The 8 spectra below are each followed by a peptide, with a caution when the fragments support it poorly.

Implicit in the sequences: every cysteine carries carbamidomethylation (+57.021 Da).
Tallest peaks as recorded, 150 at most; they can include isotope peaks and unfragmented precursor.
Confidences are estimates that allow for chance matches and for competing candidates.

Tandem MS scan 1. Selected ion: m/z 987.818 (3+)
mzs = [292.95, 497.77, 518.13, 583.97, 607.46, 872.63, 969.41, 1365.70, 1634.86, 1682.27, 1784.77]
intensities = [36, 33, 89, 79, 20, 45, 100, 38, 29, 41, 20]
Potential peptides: no confident match

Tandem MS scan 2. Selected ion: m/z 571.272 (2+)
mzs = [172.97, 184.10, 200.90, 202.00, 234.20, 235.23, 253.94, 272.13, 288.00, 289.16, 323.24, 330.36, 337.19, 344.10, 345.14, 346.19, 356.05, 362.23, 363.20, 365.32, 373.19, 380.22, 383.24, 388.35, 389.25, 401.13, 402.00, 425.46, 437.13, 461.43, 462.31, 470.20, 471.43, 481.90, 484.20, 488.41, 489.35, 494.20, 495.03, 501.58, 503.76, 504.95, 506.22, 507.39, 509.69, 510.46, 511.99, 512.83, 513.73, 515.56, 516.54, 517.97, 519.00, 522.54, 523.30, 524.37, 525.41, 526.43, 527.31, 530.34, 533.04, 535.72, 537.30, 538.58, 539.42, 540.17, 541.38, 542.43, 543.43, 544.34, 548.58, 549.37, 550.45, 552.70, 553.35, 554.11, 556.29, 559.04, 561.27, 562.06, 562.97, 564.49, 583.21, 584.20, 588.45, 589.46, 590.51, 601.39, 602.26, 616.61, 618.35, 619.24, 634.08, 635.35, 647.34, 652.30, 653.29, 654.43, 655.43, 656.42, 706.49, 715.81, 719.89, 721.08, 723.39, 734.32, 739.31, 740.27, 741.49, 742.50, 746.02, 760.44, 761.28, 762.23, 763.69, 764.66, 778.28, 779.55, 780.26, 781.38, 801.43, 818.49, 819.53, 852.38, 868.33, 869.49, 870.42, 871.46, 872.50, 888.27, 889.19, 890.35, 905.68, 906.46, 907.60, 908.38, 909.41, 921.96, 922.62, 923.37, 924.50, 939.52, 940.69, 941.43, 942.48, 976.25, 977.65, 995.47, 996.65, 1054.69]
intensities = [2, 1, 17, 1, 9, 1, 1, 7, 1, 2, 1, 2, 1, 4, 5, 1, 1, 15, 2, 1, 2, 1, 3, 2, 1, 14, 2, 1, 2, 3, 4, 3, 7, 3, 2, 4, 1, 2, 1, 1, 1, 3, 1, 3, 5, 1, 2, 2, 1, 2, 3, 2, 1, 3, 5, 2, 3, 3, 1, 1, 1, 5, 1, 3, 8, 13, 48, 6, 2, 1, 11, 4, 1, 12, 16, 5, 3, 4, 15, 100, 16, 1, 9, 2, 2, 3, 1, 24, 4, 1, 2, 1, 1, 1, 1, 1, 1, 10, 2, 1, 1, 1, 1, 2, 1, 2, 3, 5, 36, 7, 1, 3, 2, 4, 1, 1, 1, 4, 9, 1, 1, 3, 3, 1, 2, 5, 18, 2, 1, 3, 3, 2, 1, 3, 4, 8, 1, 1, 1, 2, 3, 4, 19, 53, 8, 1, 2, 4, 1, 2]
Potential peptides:
  AEAESLYQSK[Oxidation] (prob. 99%)
Modifications: oxidation on K10 | Explained intensity: 52% | Backbone bonds with an ion: 5 of 9
Identified fragments: 200.90 -> b2; 272.13 -> b3; 362.23 -> y6-18^2+; 383.24 -> b4-18; 401.13 -> b4; 402.00 -> b4 13C; 470.20 -> b5-18; 523.30 -> y4-18; 541.38 -> y4; 542.43 -> y4 13C; 562.06 -> parent-18^2+; 583.21 -> b6-18; 584.20 -> b6-18 13C; 601.39 -> b6; 602.26 -> b6 13C; 654.43 -> y5; 655.43 -> y5 13C; 741.49 -> y6; 742.50 -> y6 13C; 870.42 -> y7; 871.46 -> y7 13C; 923.37 -> y8-18; 924.50 -> y8-17; 941.43 -> y8; 942.48 -> y8 13C

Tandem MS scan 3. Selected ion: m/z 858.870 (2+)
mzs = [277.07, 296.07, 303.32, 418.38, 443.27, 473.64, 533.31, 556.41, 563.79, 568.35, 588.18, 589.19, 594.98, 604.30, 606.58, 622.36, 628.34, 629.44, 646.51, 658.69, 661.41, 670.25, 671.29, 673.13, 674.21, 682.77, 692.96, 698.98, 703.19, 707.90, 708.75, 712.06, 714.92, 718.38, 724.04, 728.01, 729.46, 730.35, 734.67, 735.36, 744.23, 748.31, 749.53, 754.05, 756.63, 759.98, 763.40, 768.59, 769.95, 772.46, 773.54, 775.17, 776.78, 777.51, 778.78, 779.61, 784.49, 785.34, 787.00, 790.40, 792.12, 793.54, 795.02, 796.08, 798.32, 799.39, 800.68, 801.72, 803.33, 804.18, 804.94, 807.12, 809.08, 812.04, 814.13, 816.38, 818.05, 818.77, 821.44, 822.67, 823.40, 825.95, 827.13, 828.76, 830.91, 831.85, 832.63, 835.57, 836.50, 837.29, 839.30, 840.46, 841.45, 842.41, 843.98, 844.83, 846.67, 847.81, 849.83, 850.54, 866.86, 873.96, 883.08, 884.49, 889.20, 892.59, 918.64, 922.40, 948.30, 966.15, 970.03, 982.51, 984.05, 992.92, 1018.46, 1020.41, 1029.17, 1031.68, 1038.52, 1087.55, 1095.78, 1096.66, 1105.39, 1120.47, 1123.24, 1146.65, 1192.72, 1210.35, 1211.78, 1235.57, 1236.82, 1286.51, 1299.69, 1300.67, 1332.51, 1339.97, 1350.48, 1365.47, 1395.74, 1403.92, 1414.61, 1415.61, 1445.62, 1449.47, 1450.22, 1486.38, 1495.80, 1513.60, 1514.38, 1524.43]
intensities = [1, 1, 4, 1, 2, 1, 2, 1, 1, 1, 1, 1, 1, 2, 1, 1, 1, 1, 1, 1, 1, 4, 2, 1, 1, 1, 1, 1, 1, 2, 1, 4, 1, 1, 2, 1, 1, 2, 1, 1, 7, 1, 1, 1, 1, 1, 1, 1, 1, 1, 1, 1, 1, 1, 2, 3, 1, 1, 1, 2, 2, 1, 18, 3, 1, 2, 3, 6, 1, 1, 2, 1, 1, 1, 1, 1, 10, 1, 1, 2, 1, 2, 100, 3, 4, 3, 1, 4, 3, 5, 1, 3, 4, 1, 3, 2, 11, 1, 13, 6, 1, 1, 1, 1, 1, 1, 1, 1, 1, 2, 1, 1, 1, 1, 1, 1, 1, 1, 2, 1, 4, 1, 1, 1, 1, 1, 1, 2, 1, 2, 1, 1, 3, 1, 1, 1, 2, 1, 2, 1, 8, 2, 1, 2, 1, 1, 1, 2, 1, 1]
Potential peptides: unidentified

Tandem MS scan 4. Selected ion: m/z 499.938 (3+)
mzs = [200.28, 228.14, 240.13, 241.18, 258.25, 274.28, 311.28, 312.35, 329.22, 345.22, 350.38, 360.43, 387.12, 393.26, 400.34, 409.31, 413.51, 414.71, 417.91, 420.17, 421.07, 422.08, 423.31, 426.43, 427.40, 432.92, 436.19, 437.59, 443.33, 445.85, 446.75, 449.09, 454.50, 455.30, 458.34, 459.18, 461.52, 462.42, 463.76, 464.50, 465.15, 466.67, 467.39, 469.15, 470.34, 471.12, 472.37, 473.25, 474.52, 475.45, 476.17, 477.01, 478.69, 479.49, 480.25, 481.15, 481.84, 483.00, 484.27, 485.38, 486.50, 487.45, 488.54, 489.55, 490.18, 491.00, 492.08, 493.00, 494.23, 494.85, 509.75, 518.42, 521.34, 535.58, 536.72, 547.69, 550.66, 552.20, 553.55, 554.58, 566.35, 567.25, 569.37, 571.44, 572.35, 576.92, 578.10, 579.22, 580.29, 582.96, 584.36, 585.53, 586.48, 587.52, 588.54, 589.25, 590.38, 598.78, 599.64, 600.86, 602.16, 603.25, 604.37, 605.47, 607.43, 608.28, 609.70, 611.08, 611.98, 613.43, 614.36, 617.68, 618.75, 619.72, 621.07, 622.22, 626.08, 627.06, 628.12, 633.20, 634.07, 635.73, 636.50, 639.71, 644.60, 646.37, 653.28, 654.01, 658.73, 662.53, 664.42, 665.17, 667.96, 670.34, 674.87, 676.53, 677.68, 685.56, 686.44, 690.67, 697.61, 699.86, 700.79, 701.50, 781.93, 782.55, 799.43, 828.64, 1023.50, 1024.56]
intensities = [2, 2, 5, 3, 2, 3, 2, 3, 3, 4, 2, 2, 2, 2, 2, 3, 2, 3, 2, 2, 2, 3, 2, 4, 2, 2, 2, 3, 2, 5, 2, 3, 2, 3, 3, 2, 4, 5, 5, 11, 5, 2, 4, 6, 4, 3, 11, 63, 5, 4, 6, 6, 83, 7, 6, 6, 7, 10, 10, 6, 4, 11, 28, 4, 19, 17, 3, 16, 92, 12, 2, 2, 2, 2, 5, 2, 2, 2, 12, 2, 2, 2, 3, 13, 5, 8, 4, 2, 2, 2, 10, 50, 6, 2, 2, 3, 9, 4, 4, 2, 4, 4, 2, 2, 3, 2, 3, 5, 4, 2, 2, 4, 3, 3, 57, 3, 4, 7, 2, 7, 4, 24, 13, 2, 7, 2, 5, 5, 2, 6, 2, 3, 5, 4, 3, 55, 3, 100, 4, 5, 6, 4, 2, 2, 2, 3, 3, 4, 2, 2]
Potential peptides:
  KEAPPM[Oxidation]EKPEVVK (prob. 65%)
  KEAPP[Oxidation]MEKPEVVK (prob. 35%)
Identified fragments for the first candidate: 329.22 -> b3; 345.22 -> y3; 464.50 -> b8^2+; 488.54 -> y8^2+; 494.23 -> parent-18^3+; 571.44 -> y5; 572.35 -> y5 13C; 585.53 -> y10^2+; 621.07 -> y11^2+; 670.34 -> b6; 676.53 -> b12^2+; 685.56 -> y12^2+; 799.43 -> b7

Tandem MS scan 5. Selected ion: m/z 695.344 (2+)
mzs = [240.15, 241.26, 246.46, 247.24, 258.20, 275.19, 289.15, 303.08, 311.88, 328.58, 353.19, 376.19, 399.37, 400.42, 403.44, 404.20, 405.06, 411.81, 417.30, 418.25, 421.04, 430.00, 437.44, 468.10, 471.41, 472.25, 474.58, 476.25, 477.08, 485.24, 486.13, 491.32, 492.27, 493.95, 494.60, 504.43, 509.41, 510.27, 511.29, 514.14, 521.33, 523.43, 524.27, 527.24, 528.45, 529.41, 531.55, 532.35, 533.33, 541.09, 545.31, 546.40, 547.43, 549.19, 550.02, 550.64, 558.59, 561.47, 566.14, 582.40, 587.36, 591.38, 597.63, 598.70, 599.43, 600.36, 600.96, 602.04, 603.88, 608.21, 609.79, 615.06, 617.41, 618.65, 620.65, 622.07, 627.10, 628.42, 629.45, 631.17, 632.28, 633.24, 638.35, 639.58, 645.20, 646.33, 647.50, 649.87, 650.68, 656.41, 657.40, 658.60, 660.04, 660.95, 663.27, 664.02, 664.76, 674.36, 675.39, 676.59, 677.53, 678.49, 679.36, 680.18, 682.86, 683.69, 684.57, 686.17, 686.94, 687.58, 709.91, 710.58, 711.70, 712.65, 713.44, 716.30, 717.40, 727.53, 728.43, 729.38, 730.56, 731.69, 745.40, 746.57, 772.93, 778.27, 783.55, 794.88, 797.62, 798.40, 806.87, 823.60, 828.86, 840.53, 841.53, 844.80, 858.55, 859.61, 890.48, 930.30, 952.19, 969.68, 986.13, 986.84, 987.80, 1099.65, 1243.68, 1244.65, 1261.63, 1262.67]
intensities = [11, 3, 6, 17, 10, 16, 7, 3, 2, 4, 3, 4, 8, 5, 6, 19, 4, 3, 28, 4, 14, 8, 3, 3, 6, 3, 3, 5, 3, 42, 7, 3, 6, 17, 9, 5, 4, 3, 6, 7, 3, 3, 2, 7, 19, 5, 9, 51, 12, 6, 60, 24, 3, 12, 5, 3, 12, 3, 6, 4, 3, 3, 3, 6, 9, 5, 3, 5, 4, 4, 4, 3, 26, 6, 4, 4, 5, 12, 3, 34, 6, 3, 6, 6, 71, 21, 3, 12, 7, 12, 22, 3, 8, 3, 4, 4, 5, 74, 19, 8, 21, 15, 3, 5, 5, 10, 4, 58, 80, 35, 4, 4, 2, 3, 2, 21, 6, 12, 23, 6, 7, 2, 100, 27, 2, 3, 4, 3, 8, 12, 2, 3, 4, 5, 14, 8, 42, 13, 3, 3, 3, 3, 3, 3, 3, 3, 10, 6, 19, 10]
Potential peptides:
  [Ammonia-loss]-QYEQLAEQNRK (prob. 99%)
Modifications: ammonia loss on the N-terminus | Explained intensity: 47% | Backbone bonds with an ion: 8 of 10
Identified fragments: 247.24 -> a2; 275.19 -> b2; 376.19 -> a3; 404.20 -> b3; 405.06 -> b3 13C; 417.30 -> y3; 418.25 -> y3 13C; 493.95 -> y8^2+; 514.14 -> b4-18; 532.35 -> b4; 533.33 -> b4 13C; 545.31 -> y4; 546.40 -> y4 13C; 558.59 -> y9^2+; 645.20 -> b5; 646.33 -> b5 13C; 674.36 -> y5; 675.39 -> y5 13C; 686.17 -> parent-18^2+; 716.30 -> b6; 717.40 -> b6 13C; 745.40 -> y6; 746.57 -> y6 13C; 858.55 -> y7; 859.61 -> y7 13C; 1243.68 -> b10; 1244.65 -> b10 13C; 1261.63 -> y10-17; 1262.67 -> y10-17 13C

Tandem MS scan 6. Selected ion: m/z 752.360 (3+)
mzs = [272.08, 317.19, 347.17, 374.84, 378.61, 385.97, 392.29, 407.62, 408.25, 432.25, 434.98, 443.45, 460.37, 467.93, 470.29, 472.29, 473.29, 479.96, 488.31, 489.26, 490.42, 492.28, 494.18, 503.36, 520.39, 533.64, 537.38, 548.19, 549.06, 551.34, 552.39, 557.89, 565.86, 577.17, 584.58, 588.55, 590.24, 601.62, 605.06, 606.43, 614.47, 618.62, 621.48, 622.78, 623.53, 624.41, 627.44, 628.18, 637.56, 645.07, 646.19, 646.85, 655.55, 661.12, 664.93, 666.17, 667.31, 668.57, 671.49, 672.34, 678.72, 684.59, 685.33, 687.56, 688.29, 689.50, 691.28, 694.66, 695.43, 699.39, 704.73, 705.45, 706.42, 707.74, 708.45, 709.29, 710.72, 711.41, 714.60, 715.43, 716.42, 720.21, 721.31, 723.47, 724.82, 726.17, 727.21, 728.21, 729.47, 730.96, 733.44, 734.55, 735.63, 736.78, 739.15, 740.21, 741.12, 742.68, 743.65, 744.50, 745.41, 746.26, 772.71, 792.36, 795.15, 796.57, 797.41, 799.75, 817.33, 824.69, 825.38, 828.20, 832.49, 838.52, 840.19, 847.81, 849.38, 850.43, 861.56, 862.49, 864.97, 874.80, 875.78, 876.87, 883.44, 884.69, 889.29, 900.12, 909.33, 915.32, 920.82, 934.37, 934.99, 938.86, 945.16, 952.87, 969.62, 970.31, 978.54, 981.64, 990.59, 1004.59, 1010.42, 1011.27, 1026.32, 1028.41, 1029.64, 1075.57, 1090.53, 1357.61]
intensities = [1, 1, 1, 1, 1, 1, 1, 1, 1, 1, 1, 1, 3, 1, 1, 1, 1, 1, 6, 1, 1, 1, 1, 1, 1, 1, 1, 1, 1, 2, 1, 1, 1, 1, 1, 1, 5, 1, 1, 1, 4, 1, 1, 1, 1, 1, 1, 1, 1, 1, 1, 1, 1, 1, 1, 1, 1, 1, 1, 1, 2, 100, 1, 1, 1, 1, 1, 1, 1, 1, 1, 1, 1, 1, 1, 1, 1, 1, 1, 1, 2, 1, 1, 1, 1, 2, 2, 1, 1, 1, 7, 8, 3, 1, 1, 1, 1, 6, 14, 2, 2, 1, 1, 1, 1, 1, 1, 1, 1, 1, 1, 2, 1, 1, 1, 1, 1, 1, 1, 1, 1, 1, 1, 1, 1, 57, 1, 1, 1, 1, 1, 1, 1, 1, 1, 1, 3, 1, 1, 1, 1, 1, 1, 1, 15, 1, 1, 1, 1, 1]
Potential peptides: no peptide assigned

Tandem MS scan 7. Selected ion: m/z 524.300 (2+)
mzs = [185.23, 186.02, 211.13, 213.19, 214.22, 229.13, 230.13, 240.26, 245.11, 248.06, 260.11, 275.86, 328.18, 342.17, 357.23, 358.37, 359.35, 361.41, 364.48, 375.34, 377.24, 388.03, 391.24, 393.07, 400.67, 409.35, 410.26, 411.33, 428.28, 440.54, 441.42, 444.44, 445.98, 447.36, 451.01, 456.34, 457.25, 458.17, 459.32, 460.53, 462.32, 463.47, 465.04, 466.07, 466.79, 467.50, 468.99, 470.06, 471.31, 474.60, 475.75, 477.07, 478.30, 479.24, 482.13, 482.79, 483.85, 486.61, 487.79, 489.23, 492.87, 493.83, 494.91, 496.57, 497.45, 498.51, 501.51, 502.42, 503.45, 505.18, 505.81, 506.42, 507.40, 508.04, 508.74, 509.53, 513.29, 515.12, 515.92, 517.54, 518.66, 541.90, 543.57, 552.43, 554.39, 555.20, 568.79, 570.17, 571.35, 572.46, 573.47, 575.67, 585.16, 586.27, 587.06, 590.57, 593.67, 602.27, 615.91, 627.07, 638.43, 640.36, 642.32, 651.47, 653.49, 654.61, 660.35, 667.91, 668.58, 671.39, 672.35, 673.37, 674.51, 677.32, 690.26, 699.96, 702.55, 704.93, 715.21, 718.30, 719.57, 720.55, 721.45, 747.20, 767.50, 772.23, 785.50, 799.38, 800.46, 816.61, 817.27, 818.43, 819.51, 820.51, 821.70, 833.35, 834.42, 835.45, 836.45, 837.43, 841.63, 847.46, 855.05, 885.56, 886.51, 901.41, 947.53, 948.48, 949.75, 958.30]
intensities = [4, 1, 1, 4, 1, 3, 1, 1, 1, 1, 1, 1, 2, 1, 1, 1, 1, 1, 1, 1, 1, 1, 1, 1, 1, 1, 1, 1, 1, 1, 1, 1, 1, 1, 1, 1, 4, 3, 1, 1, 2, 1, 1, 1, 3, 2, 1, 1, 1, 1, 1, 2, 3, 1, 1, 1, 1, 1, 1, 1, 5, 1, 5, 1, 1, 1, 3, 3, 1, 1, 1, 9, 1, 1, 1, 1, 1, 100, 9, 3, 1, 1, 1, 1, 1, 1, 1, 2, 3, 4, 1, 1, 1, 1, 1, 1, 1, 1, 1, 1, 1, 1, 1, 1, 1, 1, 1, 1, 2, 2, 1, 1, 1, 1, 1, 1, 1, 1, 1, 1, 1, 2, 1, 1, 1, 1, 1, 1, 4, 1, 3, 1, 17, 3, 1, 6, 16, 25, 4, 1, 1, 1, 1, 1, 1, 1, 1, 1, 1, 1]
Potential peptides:
  VLDELTLTK[Oxidation] (prob. 99%)
Modifications: oxidation on K9 | Explained intensity: 43% | Backbone bonds with an ion: 4 of 8
Identified fragments: 185.23 -> a2; 213.19 -> b2; 457.25 -> b4; 478.30 -> y4; 479.24 -> y4 13C; 515.12 -> parent-18^2+; 720.55 -> y6; 721.45 -> y6 13C; 835.45 -> y7; 836.45 -> y7 13C

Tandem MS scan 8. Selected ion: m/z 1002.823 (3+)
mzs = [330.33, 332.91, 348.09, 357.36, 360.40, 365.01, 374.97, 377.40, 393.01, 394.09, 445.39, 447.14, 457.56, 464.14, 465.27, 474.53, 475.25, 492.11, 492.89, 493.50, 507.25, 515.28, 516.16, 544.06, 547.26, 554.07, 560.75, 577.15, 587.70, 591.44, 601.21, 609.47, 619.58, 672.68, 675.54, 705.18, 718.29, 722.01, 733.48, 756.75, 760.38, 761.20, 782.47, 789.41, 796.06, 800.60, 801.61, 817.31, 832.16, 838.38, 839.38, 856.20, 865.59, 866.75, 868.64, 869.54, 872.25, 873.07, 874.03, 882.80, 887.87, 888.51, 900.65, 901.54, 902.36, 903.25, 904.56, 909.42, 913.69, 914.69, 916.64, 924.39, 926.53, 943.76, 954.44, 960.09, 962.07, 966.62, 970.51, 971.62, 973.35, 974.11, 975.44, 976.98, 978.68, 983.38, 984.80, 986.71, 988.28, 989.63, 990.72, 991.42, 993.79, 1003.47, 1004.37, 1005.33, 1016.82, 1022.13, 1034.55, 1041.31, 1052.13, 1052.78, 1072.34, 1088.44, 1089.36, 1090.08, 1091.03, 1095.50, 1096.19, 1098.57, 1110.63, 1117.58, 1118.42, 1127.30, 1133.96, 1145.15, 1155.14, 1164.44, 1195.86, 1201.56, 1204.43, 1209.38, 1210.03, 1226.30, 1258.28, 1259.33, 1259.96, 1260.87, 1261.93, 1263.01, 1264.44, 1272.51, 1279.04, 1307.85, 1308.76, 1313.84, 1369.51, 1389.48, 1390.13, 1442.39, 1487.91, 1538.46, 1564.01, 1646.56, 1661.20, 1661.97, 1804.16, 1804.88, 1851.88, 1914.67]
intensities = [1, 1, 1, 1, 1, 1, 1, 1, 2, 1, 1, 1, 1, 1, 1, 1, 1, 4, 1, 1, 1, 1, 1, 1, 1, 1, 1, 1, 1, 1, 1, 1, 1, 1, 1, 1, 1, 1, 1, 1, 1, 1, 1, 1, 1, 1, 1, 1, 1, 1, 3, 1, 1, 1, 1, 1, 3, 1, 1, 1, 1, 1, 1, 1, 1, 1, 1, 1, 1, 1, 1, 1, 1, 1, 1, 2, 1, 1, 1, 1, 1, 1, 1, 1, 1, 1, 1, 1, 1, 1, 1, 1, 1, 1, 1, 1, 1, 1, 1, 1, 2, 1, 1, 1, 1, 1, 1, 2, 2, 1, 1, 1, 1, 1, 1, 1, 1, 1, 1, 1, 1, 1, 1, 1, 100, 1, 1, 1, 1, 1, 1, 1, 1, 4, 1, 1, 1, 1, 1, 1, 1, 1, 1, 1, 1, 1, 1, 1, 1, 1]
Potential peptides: unassigned

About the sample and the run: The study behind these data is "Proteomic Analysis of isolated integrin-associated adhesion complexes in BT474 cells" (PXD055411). Organism: Homo sapiens. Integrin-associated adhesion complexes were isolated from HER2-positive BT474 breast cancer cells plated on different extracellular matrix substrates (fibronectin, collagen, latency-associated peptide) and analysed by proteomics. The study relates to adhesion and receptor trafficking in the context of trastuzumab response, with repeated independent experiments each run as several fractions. Isolated adhesion complexes digested to peptides; nanoACQUITY UPLC with 0.1% formic acid/acetonitrile gradient, LTQ-Orbitrap XL, Orbitrap MS at 30,000 resolution, top-12 ion trap MS/MS, dynamic exclusion. MS2 resolution: low (0.5 m/z tolerance).